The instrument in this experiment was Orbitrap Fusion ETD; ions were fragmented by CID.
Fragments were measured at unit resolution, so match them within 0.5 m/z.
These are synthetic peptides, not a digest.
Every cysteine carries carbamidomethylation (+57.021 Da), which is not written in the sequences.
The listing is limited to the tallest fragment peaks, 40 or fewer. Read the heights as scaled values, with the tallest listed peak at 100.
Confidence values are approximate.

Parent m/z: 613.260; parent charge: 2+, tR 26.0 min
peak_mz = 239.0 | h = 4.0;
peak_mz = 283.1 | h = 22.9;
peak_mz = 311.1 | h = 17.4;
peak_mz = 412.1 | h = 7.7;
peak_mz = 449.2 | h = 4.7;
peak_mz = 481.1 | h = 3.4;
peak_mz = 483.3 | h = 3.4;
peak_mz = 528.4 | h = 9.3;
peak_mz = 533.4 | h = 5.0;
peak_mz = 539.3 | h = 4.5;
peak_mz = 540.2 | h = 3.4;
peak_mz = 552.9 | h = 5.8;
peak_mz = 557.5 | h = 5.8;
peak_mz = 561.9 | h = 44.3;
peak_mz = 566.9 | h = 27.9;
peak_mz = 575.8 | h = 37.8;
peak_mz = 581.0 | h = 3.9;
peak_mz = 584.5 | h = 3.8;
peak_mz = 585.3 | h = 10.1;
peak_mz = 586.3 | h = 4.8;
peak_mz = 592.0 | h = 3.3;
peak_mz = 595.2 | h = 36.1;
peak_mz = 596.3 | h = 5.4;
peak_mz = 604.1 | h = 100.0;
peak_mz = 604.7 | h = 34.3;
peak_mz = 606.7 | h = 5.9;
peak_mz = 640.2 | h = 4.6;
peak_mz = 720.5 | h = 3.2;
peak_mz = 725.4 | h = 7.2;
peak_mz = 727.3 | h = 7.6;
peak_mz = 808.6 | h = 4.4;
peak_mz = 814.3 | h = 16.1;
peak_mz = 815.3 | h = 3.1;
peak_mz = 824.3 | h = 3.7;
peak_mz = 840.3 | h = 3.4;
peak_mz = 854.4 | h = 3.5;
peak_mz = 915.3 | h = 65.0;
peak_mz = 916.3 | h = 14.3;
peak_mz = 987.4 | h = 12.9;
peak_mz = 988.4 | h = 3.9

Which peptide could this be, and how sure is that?
FYTSSTHYYG, probability 0.99

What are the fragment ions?
239.0  y2 +YG
539.3  y4 +HY
640.2  y5 +T
727.3  y6 +S
814.3  y7 +S
915.3  y8 +T
311.1  b2 +FY
412.1  b3 +T
824.3  b7
987.4  b8 +Y
575.8  b9++ +Y
449.2  y8-H2O++
481.1  b4-H2O
566.9  b9-H2O++
283.1  a2
604.1  precursor-H2O++
815.3  y7 iso1
916.3  y8 iso1
988.4  b8 iso1

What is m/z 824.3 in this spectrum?
Assignment for m/z 824.3: b7, i.e. the first 7 residues (FYTSSTH), charge 1+.